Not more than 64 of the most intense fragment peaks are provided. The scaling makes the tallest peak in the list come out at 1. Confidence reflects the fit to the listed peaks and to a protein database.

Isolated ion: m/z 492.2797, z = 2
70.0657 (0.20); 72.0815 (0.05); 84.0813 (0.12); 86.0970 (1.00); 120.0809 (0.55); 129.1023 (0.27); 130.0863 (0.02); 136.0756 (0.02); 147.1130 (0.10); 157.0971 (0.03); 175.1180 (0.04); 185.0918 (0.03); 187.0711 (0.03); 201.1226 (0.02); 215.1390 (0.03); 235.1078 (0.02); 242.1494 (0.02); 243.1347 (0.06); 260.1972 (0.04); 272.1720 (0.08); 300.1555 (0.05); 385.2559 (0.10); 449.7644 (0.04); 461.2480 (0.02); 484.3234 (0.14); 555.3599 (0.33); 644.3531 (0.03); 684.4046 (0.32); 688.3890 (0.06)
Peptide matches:
1) ADIEAVLPR, 0.50
2) ADIEAVIPR, 0.50
Labelled peaks (first sequence): immonium P at 70.0657, immonium V at 72.0815, immonium L/I at 86.0970, y1 at 175.1180, b2 at 187.0711, internal IE-CO at 215.1390, internal IE at 243.1347, y2 at 272.1720, b3 at 300.1555, y3 at 385.2559, y4 at 484.3234, y5 at 555.3599, y6 at 684.4046

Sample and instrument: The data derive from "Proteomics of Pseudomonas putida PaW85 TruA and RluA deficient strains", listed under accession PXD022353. Species of origin: Pseudomonas putida KT2440. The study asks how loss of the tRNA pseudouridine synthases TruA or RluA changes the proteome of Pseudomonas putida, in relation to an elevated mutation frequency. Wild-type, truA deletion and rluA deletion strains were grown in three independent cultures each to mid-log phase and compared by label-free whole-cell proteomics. Experimental condition: strain: PaW85 (KT2440 isogenic); material: whole cells; genotype: wild type; medium: M9 glucose + casamino acids; time: mid-log phase. Proteins were subjected to digestion with trypsin. Source instrument: LTQ Orbitrap XL.